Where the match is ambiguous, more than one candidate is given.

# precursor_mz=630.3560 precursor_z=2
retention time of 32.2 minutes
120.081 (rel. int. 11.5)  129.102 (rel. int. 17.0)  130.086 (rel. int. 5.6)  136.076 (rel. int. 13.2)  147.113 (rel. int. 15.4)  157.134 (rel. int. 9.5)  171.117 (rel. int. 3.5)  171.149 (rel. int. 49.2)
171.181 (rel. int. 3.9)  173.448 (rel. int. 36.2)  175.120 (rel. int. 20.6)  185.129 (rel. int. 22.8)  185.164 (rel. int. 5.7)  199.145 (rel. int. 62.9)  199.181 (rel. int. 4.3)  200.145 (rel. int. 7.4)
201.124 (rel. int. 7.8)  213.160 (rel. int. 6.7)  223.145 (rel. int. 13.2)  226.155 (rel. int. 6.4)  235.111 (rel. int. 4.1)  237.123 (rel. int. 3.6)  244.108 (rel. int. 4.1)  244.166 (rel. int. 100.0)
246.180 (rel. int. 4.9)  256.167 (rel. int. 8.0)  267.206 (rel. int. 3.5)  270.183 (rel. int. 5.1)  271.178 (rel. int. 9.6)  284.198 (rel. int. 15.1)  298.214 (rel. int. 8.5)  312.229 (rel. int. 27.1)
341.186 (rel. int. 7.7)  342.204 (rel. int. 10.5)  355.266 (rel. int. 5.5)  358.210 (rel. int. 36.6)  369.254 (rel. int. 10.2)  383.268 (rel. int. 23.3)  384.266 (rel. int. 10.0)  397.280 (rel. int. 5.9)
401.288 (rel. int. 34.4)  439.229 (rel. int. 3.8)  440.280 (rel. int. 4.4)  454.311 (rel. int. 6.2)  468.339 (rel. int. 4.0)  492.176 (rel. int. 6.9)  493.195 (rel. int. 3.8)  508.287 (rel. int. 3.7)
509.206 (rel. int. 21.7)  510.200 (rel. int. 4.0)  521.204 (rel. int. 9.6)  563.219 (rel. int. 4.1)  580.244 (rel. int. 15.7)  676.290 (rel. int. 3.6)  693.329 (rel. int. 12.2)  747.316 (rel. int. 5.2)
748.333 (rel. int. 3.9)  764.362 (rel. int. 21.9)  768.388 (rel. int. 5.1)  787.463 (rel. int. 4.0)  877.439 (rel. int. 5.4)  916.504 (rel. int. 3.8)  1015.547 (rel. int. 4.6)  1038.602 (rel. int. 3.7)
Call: VVIAIALAC[+47.9847]NPK [very likely, 90%]
PTMs: trioxidation on C9 | Molecular formula: C55H98N14O17S | Matched intensity: 66% | Protein match: ABC transporter, ATP-binding protein (oppD2, D5RBV0) | Residues: 164-175 | Measured neutral mass: 1258.697 Da | Order taken from the database: none
Marked peaks: y1 (147.113), y2 (244.166), y3 (358.210), y4 (509.206), y5 (580.244), y6 (693.329), y7 (764.362), y8 (877.439), y8 2+ (439.229), b2 (199.145), b3 (312.229), b4 (383.268), y1-H2O (129.102), y1-NH3 (130.086), y2-H2O (226.155), y3-NH3 (341.186), y4-NH3 (492.176), y5-NH3 (563.219), y6-NH3 (676.290), a2 (171.149), IA-CO internal (157.134), IA internal (185.129), VI-CO internal (185.164), VI internal (213.160), AIA internal (256.167), VIA internal (284.198), IAI internal (298.214), IAIA internal (369.254), VIAI internal (397.280)

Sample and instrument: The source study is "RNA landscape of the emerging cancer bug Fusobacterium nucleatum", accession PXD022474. Biological source: Fusobacterium nucleatum subsp. nucleatum ATCC 23726. Experimental condition: strain: ATCC 23726. Cleavage enzyme: trypsin. The instrument was Orbitrap Fusion, and the fragmentation method was HCD.